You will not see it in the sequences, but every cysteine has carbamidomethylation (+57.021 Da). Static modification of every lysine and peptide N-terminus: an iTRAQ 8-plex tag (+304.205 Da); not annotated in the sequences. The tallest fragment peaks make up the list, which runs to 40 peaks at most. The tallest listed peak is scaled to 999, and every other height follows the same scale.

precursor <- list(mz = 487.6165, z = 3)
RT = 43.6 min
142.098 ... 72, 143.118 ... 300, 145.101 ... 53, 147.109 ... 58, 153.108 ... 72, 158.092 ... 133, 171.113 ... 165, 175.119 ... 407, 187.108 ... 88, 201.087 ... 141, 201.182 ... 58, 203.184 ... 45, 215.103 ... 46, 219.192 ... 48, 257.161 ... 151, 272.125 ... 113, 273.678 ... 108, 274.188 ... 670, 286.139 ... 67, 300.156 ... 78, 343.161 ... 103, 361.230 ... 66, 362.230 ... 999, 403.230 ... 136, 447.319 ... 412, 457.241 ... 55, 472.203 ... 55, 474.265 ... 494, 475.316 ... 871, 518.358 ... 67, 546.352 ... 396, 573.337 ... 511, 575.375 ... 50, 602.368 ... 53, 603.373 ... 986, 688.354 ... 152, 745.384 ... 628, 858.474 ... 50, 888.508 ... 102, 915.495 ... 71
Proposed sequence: GLAGLGDVAEVR
Probability: 0.99
Runners-up: none close
Molecular formula: C56[13C]7H109N18[15N]O20
Calculated monoisotopic mass: 1459.8301 Da
Backbone bonds with an ion: 11 of 11
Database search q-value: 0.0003
Measured neutral mass: 1459.828 Da
Explained peaks:
mz,ion
362.230,b1
603.373,b4
475.316,b2
274.188,y2
745.384,y7
573.337,y5
474.265,y4
447.319,a2
175.119,y1
546.352,b3
143.118,int(GL-CO)
171.113,int(GL)
688.354,y6
257.161,y2-NH3
201.087,int(AE)
403.230,y3
158.092,y1-NH3
272.125,int(GDV)
343.161,int(GLGD)
888.508,b7
187.108,int(DV-CO)
300.156,int(VAE)
915.495,y9
518.358,a3
286.139,int(LGD)
457.241,y4-NH3
858.474,y8
215.103,int(DV)

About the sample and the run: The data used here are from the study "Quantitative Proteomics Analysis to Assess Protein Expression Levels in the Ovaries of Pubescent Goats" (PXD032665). The sample was obtained from Capra hircus. The sample: strain: Anhui white goat; material: ovary; itraq mix: prepubertal and pubertal ovaries. Digestion: trypsin. Spectra from Q Exactive HF.